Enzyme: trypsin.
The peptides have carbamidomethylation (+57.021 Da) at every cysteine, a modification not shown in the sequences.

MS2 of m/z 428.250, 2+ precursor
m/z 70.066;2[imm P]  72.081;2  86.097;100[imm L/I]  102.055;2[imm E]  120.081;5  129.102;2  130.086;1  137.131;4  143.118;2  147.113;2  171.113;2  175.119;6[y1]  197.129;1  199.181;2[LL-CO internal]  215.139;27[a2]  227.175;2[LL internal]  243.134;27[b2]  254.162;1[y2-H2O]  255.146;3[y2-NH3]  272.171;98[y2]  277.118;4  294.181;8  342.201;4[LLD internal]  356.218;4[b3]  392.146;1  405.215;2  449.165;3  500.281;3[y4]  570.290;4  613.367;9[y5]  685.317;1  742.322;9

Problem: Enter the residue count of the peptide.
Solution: 7 amino acid residues.

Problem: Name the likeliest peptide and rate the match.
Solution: IELLDPR - high, 98%

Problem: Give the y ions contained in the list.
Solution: y1, y2, y4 and y5.

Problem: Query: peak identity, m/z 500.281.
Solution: The signal at m/z 500.281 corresponds to y4, namely the last 4 residues (LDPR), charge 1+.